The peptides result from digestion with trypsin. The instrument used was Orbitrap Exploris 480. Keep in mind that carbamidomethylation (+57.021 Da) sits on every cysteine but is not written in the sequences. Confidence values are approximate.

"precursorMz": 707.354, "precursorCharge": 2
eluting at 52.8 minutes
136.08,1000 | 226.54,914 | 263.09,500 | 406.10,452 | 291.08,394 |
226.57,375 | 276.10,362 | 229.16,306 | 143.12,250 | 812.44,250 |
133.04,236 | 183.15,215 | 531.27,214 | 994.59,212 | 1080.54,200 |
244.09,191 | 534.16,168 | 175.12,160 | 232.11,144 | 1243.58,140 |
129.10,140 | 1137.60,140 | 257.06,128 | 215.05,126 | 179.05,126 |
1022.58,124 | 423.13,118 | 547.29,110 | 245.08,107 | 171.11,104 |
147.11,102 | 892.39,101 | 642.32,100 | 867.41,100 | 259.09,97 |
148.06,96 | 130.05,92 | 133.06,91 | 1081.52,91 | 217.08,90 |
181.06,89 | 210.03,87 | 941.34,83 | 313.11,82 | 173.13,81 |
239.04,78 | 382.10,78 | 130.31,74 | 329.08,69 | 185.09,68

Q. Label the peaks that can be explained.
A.
ion	m/z
y1	148.06
y8	867.41
y10	1080.54
y11	1243.58
b2	171.11
b5	547.29
b8	812.44
b10	1022.58
b11	1137.60
y1-H2O	130.05
y2-H2O	259.09
a2	143.12
Y immonium	136.08

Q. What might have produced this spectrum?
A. GLYGRPPAPIDEE (confidence 99%)

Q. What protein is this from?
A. Oxaloacetate decarboxylase (CBS1_07775, A0ABX5QV01), residues 367 to 379.